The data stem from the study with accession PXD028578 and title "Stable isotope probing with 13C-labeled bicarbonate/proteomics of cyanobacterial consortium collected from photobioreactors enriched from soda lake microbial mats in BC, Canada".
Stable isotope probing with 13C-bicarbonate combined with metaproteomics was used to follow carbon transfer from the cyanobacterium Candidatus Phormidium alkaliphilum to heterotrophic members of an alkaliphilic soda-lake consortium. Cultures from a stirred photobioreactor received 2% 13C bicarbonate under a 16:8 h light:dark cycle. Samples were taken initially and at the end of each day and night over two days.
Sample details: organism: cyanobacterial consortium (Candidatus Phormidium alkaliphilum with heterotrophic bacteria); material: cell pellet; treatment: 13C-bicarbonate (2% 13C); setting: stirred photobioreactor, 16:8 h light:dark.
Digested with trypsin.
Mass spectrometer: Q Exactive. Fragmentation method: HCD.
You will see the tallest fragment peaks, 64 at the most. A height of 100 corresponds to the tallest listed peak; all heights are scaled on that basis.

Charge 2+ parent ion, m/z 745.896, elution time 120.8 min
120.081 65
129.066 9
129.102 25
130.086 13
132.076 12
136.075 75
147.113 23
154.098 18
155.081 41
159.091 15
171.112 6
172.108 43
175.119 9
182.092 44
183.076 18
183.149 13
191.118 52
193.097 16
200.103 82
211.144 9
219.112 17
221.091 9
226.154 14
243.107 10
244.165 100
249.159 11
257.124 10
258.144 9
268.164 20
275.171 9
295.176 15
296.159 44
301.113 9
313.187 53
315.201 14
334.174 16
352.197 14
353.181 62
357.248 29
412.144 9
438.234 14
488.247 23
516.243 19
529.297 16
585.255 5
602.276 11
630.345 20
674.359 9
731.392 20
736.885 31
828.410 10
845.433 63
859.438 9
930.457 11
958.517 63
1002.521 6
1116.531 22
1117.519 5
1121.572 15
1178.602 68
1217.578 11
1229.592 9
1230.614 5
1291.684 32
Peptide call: QAIGYLNTTGDLPK, very high, 99%
Modifications: none; Formula: C66H107N17O22; Theoretical neutral mass: 1489.7777 Da; Explained intensity: 71%; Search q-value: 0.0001; Precursor neutral mass: 1489.777 Da; Stretches of unproven order: Q1-A2, G10-D11
Peak annotations:
147.113	y1
244.165	y2
357.248	y3
529.297	y5
630.345	y6
731.392	y7
845.433	y8
958.517	y9
1121.572	y10
1178.602	y11
1291.684	y12
200.103	b2
313.187	b3
129.102	y1-H2O
130.086	y1-NH3
226.154	y2-H2O
828.410	y8-NH3
182.092	b2-H2O
183.076	b2-NH3
295.176	b3-H2O
296.159	b3-NH3
352.197	b4-H2O
353.181	b4-NH3
516.243	b5-NH3
1116.531	b11-H2O
1117.519	b11-NH3
172.108	a2
736.885	prec-H2O²⁺
171.112	internal IG
183.149	internal LP-CO
193.097	internal GY-CO
211.144	internal LP
221.091	internal GY
334.174	internal IGY
136.075	immonium Y